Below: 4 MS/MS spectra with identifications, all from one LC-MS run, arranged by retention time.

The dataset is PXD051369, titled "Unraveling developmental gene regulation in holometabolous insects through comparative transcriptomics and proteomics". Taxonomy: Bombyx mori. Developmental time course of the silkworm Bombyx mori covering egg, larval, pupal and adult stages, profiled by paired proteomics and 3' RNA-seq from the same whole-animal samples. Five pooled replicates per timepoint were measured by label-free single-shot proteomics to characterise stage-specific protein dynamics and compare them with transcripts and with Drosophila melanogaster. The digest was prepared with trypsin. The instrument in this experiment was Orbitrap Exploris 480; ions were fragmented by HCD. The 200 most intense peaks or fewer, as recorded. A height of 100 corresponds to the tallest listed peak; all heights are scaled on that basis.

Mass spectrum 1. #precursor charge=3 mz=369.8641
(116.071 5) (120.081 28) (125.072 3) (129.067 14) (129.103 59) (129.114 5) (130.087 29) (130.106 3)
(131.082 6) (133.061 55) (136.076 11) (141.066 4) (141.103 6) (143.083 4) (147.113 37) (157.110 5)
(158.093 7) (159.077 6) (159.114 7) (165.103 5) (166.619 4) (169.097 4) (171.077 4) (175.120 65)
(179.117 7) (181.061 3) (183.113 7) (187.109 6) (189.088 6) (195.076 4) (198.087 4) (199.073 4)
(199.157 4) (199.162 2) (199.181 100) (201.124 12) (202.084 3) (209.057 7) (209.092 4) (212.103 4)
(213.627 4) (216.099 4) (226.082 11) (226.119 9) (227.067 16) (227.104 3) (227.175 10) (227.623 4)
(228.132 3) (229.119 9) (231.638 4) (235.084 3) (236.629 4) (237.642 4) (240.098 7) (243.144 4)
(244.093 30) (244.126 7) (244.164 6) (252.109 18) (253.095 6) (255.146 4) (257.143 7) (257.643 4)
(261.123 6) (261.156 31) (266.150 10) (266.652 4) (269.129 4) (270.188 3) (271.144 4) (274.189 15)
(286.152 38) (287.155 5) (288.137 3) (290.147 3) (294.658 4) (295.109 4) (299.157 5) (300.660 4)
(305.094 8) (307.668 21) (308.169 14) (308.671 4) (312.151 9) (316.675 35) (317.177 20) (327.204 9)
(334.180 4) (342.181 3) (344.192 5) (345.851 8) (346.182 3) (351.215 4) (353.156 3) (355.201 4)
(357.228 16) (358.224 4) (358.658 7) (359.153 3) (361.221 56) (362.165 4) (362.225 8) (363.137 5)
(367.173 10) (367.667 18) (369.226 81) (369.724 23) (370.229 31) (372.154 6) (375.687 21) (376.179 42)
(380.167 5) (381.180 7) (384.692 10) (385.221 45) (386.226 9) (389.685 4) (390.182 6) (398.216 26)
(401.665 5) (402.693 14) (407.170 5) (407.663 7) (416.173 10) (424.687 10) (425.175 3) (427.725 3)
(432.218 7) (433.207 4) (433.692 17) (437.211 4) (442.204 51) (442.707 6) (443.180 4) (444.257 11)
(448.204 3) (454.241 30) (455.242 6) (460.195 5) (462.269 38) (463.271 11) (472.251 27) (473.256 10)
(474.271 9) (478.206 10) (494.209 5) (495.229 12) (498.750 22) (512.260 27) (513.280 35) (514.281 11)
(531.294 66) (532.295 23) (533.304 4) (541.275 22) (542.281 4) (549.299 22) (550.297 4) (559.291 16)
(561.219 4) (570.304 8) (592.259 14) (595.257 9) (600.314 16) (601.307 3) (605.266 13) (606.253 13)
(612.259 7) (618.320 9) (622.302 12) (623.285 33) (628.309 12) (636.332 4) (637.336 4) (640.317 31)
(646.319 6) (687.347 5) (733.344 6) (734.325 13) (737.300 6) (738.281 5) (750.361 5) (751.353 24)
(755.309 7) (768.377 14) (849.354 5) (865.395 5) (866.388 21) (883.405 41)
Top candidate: REVSSSTSVR [99%]
Molecular formula: C43H78N16O18
Precursor error: +2.2 ppm
Bonds covered: 8 of 9
Taxon: Bombyx mori
Precursor neutral mass: 1106.570 Da
Order not fixed by the main ion series: R1-E2
Assignments: a1+ at 129.114 | y1-H2O+ at 157.110 | y1-NH3+ at 158.093 | y1+ at 175.120 | b4-H2O++ at 227.623 | y4++ at 231.638 | b4++ at 236.629 | y5-H2O++ at 266.150 | y5-H2O++ 13C at 266.652 | b2-NH3+ at 269.129 | b5-H2O++ at 271.144 | y2+ at 274.189 | b2+ at 286.152 | b2+ 13C at 287.155 | y3-NH3+ at 344.192 | a3+ at 357.228 | y3+ at 361.221 | y3+ 13C at 362.225 | b3+ at 385.221 | b3+ 13C at 386.226 | y4-H2O+ at 444.257 | b4-H2O+ at 454.241 | b4-H2O+ 13C at 455.242 | y4+ at 462.269 | y4+ 13C at 463.271 | b4+ at 472.251 | b4+ 13C at 473.256 | y5-H2O+ at 531.294 | y5-H2O+ 13C at 532.295 | b5-H2O+ at 541.275 | b5-H2O+ 13C at 542.281 | y5+ at 549.299 | y5+ 13C at 550.297 | b5+ at 559.291 | y6-H2O+ at 618.320 | b6-H2O+ at 628.309 | y6+ at 636.332 | y6+ 13C at 637.336 | b6+ at 646.319
Probably co-isolated: LIDQQNHNK, charge 3, m/z 370.53; its peaks: y1+ at 147.113 | b2+ at 227.175 | y2+ at 261.156 | y3+ at 398.216 | y4+ at 512.260 | y5+ at 640.317 | y6+ at 768.377 | y7+ at 883.405

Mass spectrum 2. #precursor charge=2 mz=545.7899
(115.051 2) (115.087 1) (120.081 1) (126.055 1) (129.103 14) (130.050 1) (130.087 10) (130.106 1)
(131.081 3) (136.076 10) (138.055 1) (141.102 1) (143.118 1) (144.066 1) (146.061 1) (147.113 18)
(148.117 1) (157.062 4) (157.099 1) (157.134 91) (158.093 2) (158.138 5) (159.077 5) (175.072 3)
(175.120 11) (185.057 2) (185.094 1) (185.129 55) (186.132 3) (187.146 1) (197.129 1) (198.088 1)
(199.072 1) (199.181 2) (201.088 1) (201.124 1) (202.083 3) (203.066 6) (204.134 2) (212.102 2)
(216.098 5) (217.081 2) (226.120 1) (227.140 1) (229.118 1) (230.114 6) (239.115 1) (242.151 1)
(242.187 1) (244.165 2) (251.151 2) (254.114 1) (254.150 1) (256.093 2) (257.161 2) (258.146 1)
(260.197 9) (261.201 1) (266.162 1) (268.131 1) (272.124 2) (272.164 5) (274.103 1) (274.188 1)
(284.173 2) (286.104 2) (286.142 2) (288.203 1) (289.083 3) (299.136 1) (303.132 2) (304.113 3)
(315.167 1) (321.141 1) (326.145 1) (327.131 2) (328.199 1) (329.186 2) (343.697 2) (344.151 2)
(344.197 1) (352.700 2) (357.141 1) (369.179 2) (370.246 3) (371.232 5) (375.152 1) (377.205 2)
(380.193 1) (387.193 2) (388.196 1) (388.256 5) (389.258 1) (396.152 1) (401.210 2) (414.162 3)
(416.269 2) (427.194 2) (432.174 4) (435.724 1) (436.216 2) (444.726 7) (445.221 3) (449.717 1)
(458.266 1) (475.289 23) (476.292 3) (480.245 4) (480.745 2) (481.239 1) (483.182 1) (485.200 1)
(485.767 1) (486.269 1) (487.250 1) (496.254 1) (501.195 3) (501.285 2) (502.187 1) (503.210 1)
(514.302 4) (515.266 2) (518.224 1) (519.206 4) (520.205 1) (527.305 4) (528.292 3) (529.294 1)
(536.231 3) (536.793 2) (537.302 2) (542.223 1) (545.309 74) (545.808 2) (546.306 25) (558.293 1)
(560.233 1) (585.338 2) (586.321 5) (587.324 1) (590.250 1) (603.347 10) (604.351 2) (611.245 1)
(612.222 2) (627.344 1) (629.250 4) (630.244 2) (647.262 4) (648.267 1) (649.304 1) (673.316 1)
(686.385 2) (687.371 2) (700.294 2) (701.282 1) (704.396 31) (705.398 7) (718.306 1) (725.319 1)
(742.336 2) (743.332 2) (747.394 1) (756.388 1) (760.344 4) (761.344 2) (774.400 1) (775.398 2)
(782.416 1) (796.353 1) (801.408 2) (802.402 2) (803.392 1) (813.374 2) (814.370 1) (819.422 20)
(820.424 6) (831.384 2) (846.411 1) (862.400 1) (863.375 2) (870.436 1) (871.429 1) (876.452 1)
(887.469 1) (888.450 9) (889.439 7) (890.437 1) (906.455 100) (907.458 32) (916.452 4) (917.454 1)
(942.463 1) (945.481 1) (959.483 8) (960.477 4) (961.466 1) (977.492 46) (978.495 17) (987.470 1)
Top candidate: LASDTQSQLK [99%]
Molecular formula: C45H79N13O18
Precursor error: -1.2 ppm
Bonds covered: 9 of 9
Precursor neutral mass: 1089.565 Da
Order not fixed by the main ion series: none
Assignments: y1-H2O+ at 129.103 | y1-NH3+ at 130.087 | y1-H2O+ 13C at 130.106 | AS-CO internal at 131.081 | y1+ at 147.113 | y1+ 13C at 148.117 | a2+ at 157.134 | a2+ 13C at 158.138 | AS internal at 159.077 | SD-CO internal at 175.072 | SD-H2O internal at 185.057 | b2+ at 185.129 | b2+ 13C at 186.132 | QS-H2O internal at 198.088 | DT-H2O internal at 199.072 | SD internal at 203.066 | TQ-H2O internal at 212.102 | QS internal at 216.098 | DT internal at 217.081 | TQ internal at 230.114 | QL internal at 242.151 | y2-H2O+ at 242.187 | a3+ at 244.165 | b3-H2O+ at 254.150 | ASD-H2O internal at 256.093 | y2+ at 260.197 | y2+ 13C at 261.201 | b3+ at 272.164 | ASD internal at 274.103 | SDT-H2O internal at 286.104 | SDT internal at 304.113 | SQL internal at 329.186 | y6-H2O++ at 343.697 | y6-H2O++ 13C at 344.197 | y6++ at 352.700 | b4-H2O+ at 369.179 | y3-H2O+ at 370.246 | y3-NH3+ at 371.232 | ASDT internal at 375.152 | y3+ at 388.256 | y3+ 13C at 389.258 | y7-H2O++ at 401.210 | SDTQ internal at 432.174 | y8-H2O++ at 444.726 | y8-NH3++ at 445.221 | y4-NH3+ at 458.266 | y4+ at 475.289 | y4+ 13C at 476.292 | y9-H2O++ at 480.245 | y9-H2O++ 13C at 480.745 | y5-H2O+ at 585.338 | y5-NH3+ at 586.321 | y5-NH3+ 13C at 587.324 | y5+ at 603.347 | y5+ 13C at 604.351 | y6-H2O+ at 686.385 | y6-NH3+ at 687.371 | y6+ at 704.396 | y6+ 13C at 705.398 | y7-H2O+ at 801.408 | a8+ at 803.392 | b8-H2O+ at 813.374 | b8-H2O+ 13C at 814.370 | y7+ at 819.422 | y7+ 13C at 820.424 | b8+ at 831.384 | y8-H2O+ at 888.450 | y8+ at 906.455 | y8+ 13C at 907.458 | y9-H2O+ at 959.483 | y9+ at 977.492 | y9+ 13C at 978.495

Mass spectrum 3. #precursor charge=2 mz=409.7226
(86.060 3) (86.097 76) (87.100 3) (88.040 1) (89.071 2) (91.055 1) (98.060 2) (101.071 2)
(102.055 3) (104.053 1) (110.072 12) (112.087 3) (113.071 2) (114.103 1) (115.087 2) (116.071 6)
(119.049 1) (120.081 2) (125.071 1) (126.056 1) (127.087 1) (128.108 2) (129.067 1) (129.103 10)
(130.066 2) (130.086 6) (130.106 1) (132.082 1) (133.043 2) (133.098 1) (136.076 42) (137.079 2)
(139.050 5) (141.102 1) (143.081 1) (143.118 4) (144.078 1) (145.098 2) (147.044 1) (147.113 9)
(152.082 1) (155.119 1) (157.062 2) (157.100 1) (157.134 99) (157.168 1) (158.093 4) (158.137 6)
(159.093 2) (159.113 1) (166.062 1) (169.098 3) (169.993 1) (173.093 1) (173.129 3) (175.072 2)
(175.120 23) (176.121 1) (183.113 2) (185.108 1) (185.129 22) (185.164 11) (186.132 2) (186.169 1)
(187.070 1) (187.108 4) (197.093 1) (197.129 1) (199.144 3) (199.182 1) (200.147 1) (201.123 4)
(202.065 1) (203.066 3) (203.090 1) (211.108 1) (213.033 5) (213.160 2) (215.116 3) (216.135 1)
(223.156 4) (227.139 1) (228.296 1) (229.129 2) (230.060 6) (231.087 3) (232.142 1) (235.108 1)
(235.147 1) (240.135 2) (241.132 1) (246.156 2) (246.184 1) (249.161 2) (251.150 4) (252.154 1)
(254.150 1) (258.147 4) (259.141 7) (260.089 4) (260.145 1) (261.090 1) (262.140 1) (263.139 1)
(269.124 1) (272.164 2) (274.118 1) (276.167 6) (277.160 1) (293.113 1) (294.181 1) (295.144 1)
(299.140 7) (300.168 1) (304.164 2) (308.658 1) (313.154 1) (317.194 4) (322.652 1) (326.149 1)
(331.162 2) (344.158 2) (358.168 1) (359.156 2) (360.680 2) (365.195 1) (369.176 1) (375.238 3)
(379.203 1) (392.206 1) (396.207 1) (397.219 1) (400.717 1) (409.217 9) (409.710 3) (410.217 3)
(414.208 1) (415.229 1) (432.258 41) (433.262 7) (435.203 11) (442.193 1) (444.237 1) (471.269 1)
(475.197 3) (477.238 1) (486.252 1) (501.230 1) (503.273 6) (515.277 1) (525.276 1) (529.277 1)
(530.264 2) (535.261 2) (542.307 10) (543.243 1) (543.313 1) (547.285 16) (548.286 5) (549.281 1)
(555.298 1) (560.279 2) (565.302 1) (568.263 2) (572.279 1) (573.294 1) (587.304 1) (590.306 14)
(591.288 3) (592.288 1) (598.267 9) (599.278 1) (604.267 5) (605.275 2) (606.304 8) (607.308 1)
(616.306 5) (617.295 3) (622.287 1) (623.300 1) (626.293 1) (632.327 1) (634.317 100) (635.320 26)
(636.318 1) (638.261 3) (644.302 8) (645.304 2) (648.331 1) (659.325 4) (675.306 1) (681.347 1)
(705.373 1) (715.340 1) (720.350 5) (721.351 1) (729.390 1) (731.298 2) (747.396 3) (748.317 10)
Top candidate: ALSDGVTR [99%]
Molecular formula: C33H59N11O13
Precursor error: +1.5 ppm
Bonds covered: 7 of 7
Taxon: Bombyx mori
Precursor neutral mass: 817.431 Da
Order not fixed by the main ion series: none
Assignments: L/I immonium at 86.097 | L/I immonium 13C at 87.100 | D immonium at 88.040 | R-NH3 immonium at 112.087 | a2+ at 157.134 | y1-NH3+ at 158.093 | a2+ 13C at 158.137 | LS-CO internal at 173.129 | SD-CO internal at 175.072 | y1+ at 175.120 | y1+ 13C at 176.121 | LS-H2O internal at 183.113 | b2+ at 185.129 | b2+ 13C at 186.132 | LS internal at 201.123 | SD internal at 203.066 | GVT-H2O internal at 240.135 | b3-H2O+ at 254.150 | GVT internal at 258.147 | y2-NH3+ at 259.141 | SDG internal at 260.089 | y2-NH3+ 13C at 260.145 | SDG internal 13C at 261.090 | b3+ at 272.164 | y2+ at 276.167 | y6-H2O++ at 308.658 | SDGV internal at 359.156 | y7-H2O++ at 365.195 | b4-H2O+ at 369.176 | y3+ at 375.238 | precursor-H2O++ at 400.717 | y4-NH3+ at 415.229 | y4+ at 432.258 | y4+ 13C at 433.262 | y5-H2O+ at 529.277 | y5-NH3+ at 530.264 | y5+ at 547.285 | y5+ 13C at 548.286 | y6-H2O+ at 616.306 | y6-NH3+ at 617.295 | y6+ at 634.317 | y6+ 13C at 635.320 | y6+ 13C2 at 636.318 | y7-H2O+ at 729.390 | y7+ at 747.396

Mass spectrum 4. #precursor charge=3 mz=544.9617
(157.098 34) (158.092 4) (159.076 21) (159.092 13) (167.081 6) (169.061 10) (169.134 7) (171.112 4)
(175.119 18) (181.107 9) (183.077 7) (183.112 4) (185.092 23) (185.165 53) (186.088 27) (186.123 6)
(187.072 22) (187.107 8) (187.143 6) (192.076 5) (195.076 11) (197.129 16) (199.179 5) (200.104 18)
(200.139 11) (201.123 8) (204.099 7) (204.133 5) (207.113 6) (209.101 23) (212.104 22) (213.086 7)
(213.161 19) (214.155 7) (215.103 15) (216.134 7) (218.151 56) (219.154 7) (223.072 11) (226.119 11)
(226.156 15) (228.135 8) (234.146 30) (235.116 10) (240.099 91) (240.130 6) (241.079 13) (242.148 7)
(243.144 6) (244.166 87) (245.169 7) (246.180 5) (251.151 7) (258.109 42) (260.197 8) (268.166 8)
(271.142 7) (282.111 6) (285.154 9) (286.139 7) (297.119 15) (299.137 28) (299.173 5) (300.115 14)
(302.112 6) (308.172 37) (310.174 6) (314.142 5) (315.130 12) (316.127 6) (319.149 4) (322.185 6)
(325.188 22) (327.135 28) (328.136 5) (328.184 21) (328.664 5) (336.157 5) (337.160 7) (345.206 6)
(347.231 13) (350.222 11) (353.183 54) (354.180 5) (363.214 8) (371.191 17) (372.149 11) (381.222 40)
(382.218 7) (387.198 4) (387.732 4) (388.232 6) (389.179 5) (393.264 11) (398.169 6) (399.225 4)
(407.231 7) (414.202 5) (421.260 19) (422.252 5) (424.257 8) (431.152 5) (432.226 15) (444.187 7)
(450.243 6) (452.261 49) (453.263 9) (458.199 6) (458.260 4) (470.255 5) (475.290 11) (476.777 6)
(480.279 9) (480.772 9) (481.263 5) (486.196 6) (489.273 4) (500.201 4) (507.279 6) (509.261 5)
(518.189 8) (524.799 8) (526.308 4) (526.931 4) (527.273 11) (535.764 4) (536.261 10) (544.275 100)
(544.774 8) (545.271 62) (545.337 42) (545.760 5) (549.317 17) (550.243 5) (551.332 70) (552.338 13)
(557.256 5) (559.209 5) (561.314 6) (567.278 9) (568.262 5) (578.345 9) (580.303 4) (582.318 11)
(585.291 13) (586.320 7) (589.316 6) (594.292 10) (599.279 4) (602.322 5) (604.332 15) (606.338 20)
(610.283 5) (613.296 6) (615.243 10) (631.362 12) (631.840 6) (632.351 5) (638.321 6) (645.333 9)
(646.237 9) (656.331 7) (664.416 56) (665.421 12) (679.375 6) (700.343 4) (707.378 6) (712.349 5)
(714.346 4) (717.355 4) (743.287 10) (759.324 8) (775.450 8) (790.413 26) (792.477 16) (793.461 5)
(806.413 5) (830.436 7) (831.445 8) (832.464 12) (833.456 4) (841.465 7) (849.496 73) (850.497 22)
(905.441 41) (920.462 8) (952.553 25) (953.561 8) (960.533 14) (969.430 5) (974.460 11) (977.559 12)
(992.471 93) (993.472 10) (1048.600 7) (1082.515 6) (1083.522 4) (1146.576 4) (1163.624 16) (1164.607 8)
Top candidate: EQLVDAQGQIVAHPK [99%]
Molecular formula: C71H117N21O23
Precursor error: +0.1 ppm
Bonds covered: 12 of 14
Taxon: Bombyx mori
Precursor neutral mass: 1631.863 Da
Order not fixed by the main ion series: E1-Q2, P14-K15
Assignments: y2-H2O+ at 226.156 | b2-H2O+ at 240.099 | b2-NH3+ at 241.079 | y2+ at 244.166 | y2+ 13C at 245.169 | b2+ at 258.109 | VDA internal at 286.139 | GQI internal at 299.173 | VAH internal at 308.172 | DAQ internal at 315.130 | b3-H2O+ at 353.183 | y3-H2O+ at 363.214 | b3+ at 371.191 | y3+ at 381.222 | y7-NH3++ at 388.232 | LVDA internal at 399.225 | VDAQ internal at 414.202 | IVAH internal at 421.260 | y4+ at 452.261 | y4+ 13C at 453.263 | b4+ at 470.255 | y9-NH3++ at 480.772 | y9++ at 489.273 | y10++ at 524.799 | y5+ at 551.332 | y5+ 13C at 552.338 | b5-H2O+ at 567.278 | b5-NH3+ at 568.262 | y11++ at 582.318 | b5+ at 585.291 | y12++ at 631.840 | b6-H2O+ at 638.321 | b6+ at 656.331 | y6+ at 664.416 | y6+ 13C at 665.421 | y13-H2O++ at 679.375 | y7-NH3+ at 775.450 | y7+ at 792.477 | y8-NH3+ at 832.464 | y8+ at 849.496 | y8+ 13C at 850.497 | y9-NH3+ at 960.533 | y9+ at 977.559 | y10+ at 1048.600 | y11-NH3+ at 1146.576 | y11+ at 1163.624 | b11-NH3+ at 1164.607